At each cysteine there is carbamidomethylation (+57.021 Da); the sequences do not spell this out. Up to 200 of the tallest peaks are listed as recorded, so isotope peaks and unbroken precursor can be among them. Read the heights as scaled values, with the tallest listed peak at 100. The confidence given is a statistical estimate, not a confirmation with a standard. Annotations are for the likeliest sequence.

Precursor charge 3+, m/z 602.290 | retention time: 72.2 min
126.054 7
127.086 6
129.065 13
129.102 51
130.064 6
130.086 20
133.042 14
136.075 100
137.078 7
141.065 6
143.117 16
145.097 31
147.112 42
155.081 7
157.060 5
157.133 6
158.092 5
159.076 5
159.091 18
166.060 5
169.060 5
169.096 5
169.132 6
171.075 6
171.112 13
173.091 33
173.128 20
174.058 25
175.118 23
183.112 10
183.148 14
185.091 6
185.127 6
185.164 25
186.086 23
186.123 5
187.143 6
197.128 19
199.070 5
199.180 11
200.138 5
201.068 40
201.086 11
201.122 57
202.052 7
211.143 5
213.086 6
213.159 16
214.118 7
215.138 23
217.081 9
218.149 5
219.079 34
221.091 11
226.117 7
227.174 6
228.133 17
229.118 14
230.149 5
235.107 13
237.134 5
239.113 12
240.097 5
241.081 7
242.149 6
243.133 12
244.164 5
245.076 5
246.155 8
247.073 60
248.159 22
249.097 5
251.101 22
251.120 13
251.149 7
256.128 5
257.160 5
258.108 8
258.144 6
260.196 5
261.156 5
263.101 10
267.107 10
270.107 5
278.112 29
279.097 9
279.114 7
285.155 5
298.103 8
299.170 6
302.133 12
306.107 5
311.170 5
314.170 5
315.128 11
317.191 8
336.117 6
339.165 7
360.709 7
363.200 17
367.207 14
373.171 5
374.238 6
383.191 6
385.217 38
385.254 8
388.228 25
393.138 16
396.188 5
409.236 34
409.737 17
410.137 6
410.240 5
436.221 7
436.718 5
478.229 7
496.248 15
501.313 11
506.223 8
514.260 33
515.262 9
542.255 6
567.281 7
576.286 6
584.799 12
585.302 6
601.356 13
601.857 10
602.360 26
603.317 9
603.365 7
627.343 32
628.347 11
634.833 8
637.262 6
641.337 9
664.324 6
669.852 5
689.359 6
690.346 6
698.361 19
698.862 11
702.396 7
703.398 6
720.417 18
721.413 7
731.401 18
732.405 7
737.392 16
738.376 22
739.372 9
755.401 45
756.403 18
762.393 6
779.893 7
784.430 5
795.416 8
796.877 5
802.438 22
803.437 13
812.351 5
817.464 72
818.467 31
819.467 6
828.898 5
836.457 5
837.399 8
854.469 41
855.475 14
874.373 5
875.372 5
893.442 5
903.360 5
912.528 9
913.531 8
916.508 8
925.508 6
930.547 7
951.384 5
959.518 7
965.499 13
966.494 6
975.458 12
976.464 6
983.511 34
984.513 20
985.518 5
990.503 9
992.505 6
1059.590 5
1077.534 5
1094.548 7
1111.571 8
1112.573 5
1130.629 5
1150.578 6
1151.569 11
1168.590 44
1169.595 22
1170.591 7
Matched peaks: y1 = 147.112 | y2 = 248.159 | y3 = 385.217 | y4 = 514.260 | y5 = 627.343 | y6 = 755.401 | y7 = 854.469 | y8 = 983.511 | y9 = 1111.571 | y10 = 1168.590 | y10^2 = 584.799 | y11^2 = 641.337 | y12^2 = 669.852 | y13^2 = 698.361 | y14^2 = 779.893 | y15^2 = 837.399 | b2 = 247.073 | b3 = 410.137 | b6 = 637.262 | b9 = 951.384 | y1-H2O = 129.102 | y1-NH3 = 130.086 | y2-H2O = 230.149 | y3-H2O = 367.207 | y4-H2O = 496.248 | y6-H2O = 737.392 | y6-NH3 = 738.376 | y7-H2O = 836.457 | y8-H2O = 965.499 | y9-NH3 = 1094.548 | y10-H2O = 1150.578 | y10-NH3 = 1151.569 | y10-NH3^2 = 576.286 | y13-H2O^2 = 689.359 | y15-NH3^2 = 828.898 | a2 = 219.079 | internal GGL = 228.133 | internal YGG = 278.112 | internal GGLG = 285.155 | internal LGQ = 299.170 | internal GQE = 315.128 | internal DYG = 336.117 | internal DYGG = 393.138 | imm Y = 136.075 | imm Y M+1 = 137.078 | internal YGG M+1 = 279.114 | y4 M+1 = 515.262 | y10^2 M+1 = 585.302 | y5 M+1 = 628.347 | y13^2 M+1 = 698.862 | y6-NH3 M+1 = 739.372 | y6 M+1 = 756.403 | y7 M+1 = 855.475 | y8-H2O M+1 = 966.494 | y8 M+1 = 984.513 | y8 M+2 = 985.518 | y9 M+1 = 1112.573 | y10 M+1 = 1169.595 | y10 M+2 = 1170.591
Sequence: MDYGGLGQEVQIEHTK [99%]
Mods: none | Theoretical neutral mass: 1803.8461 Da | Share of listed intensity explained: 41% | Bond coverage: 15 of 15 | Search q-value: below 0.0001 | Residues the ladder does not order: none

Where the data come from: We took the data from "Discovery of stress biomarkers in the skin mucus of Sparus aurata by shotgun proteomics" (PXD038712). The origin of the sample is Sparus aurata. Sample conditions: material: skin mucus; treatment: hypoxia. Proteolysis: trypsin. Instrument for these spectra: Q Exactive.